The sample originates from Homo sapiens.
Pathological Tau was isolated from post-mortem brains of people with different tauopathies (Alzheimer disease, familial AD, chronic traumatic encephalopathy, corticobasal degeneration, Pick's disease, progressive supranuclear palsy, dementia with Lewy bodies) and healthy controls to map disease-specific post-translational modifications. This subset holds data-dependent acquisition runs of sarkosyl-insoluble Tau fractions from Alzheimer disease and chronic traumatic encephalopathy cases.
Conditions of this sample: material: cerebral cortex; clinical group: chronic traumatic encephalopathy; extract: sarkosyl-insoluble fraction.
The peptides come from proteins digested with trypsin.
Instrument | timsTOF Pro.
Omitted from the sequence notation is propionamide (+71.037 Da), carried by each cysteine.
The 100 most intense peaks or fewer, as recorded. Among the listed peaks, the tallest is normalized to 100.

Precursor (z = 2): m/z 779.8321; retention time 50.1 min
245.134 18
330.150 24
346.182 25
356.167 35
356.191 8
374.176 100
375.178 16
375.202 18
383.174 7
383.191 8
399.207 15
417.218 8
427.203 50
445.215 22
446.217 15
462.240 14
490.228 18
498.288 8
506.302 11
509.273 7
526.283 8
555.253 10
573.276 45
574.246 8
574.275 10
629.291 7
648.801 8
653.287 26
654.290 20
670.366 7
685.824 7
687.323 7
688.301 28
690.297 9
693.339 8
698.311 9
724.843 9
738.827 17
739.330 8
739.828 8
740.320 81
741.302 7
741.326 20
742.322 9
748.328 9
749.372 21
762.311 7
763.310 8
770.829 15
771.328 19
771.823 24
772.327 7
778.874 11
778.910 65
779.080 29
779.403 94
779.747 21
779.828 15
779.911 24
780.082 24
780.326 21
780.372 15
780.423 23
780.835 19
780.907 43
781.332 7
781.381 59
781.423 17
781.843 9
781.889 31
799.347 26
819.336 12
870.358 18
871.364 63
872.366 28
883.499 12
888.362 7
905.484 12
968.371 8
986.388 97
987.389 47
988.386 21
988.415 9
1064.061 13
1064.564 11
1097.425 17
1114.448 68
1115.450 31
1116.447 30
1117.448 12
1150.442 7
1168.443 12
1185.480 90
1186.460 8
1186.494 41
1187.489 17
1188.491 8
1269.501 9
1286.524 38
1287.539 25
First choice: [Formyl]-MLTAQDMSYDEAR - 90%
Elemental formula: C63H99N17O25S2
Theoretical neutral mass: 1557.6439 Da
Precursor mass error: +3.7 ppm
Bond coverage: 9 of 12
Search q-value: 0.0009
Protein: Spectrin beta chain, non-erythrocytic 1 (SPTBN1, Q01082)
Location: 1295-1307
Protein's organism: Homo sapiens
Residues whose order the peaks leave open: M1-L2, E11-R13
What each peak is: b3 (374.176), y8 (986.388), y10 (1185.480), y6 (740.320), y9 (1114.448), y7 (871.364), b4-H2O (427.203), y8+i (987.389), b5 (573.276), y10+i (1186.494), y11 (1286.524), b3-H2O (356.167), y9+i (1115.450), y9+2i (1116.447), y7+i (872.366), b6 (688.301), y5 (653.287), y11+i (1287.539), a3 (346.182), prec-NH3(2+)+i (771.823), b4 (445.215), prec(2+)+i (780.326), y8+2i (988.386), y5+i (654.290), y6+i (741.326), prec-NH3(2+) (771.328), y3 (375.202), y4 (490.228), a2 (245.134), y9-NH3 (1097.425), y10+2i (1187.489), b3+i (375.178), prec-H2O(2+) (770.829), prec(2+) (779.828), y9+3i (1117.448), b7 (819.336), y10-NH3 (1168.443), b5-H2O (555.253), b5+i (574.275), y11-NH3 (1269.501), y6+2i (742.322), y10+3i (1188.491), y8-H2O (968.371), a4 (417.218), b8-H2O (888.362), prec-NH3(2+)+2i (772.327)